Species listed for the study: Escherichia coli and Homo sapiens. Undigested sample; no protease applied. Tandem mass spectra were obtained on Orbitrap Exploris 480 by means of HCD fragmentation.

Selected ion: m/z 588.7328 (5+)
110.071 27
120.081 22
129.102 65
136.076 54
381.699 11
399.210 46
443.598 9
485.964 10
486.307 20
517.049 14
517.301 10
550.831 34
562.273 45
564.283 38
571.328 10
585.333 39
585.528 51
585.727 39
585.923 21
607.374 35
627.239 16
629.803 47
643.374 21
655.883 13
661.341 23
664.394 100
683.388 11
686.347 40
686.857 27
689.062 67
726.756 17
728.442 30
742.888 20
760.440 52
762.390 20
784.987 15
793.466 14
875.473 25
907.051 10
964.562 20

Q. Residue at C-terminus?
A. S = serine.

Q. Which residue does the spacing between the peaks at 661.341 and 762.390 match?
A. Here the gap is 101.049, a match for threonine (T) with its residue mass of 101.048.

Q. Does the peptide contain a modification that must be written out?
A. Modifications to report: none.

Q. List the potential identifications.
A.
  RNQYVTLHDMILKNIEKIKRPRSS (very strong)

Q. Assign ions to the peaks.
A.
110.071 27 imm. H
120.081 22 ?
129.102 65 ?
136.076 54 imm. Y
381.699 11 b(6)++
399.210 46 b(3)+
443.598 9 ?
485.964 10 y(12)+++
486.307 20 y(8)++
517.049 14 ?
517.301 10 ?
550.831 34 y(9)++
562.273 45 b(4)+
564.283 38 b(9)++
571.328 10 ?
585.333 39 precursor-NH3^5
585.528 51 precursor-NH3^5 13C
585.727 39 precursor-NH3^5 13C2
585.923 21 precursor-NH3^5 13C3
607.374 35 y(10)++
627.239 16 ?
629.803 47 b(10)++
643.374 21 y(16)+++
655.883 13 y(11)-NH3++
661.341 23 b(5)+
664.394 100 y(11)++
683.388 11 ?
686.347 40 b(11)++
686.857 27 ?
689.062 67 y(17)+++
726.756 17 y(18)+++
728.442 30 y(12)++
742.888 20 b(12)++
760.440 52 y(19)+++
762.390 20 b(6)+
784.987 15 y(13)++
793.466 14 y(20)+++
875.473 25 b(7)+
907.051 10 y(15)++
964.562 20 y(16)++

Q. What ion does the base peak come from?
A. m/z 664.394, ion y(11)++, the last 11 residues (NIEKIKRPRSS), charge 2+.